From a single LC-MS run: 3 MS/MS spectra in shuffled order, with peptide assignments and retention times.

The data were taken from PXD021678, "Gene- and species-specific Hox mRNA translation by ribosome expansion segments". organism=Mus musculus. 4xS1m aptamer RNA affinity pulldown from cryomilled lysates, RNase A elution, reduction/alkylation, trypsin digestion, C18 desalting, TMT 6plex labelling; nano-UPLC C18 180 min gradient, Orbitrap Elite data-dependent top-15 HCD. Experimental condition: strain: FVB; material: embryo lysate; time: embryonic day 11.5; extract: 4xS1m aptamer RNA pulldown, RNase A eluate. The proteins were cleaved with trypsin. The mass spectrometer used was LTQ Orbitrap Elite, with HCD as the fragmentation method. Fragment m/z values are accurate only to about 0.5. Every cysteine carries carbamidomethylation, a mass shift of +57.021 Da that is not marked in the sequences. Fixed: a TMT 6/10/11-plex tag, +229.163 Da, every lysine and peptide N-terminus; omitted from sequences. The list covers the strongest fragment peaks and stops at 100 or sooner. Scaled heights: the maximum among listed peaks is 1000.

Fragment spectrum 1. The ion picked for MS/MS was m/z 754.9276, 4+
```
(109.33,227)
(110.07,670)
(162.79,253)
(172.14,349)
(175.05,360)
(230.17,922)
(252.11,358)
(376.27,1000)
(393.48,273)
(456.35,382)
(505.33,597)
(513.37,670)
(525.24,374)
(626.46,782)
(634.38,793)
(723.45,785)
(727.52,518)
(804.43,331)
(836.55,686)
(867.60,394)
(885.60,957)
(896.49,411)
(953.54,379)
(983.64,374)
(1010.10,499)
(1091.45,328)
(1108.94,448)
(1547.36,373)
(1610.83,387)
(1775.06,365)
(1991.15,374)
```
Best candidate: ILGLTASILNGKCDPEELEEK
Match confidence: firm, 99%
Assignments: 376.27 [y1 +K], 505.33 [y2 +E], 634.38 [y3 +E], 896.49 [y11^2], 953.54 [y12^2 +N], 1010.10 [y13^2 +L], 172.14 [b1^2 +I], 456.35 [b2 +L], 513.37 [b3 +G], 626.46 [b4 +L], 727.52 [b5 +T], 885.60 [b7 +AS], 867.60 [b7-H2O]
RT (min): 166.9

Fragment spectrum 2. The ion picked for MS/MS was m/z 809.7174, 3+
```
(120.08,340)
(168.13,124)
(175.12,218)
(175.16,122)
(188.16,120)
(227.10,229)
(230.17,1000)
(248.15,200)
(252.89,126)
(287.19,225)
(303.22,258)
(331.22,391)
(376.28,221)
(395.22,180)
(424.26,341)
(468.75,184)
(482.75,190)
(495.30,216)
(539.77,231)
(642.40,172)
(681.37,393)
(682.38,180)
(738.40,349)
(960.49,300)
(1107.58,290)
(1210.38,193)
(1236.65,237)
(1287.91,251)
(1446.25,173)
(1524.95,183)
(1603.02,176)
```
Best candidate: GHAADGPENLEFSSFMFWR
Match confidence: firm, 99%
Assignments: 175.12 [y1 +R], 960.49 [y7], 1107.58 [y8 +F], 1236.65 [y9 +E], 287.19 [b1 +G], 424.26 [b2 +H], 495.30 [b3 +A], 248.15 [b3^2], 681.37 [b5 +AD], 738.40 [b6 +G], 482.75 [b8^2 +PE], 539.77 [b9^2 +N], 120.08 [imm F], 682.38 [b5 iso1]
RT (min): 166.4

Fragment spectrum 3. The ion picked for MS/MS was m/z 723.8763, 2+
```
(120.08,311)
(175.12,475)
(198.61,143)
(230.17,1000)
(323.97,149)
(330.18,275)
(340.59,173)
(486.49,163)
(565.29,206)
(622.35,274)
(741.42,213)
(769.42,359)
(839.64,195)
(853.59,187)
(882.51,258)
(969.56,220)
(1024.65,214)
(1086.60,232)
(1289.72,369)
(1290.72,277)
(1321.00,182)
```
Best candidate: MGFGFLSMTAR
Match confidence: firm, 99%
Assignments: 175.12 [y1 +R], 1086.60 [y10], 622.35 [b4], 769.42 [b5 +F], 969.56 [b7 +LS], 330.18 [y3-NH3], 741.42 [a5], 565.29 [b3 or y5], 882.51 [y8 or b6], 120.08 [imm F]
RT (min): 157.6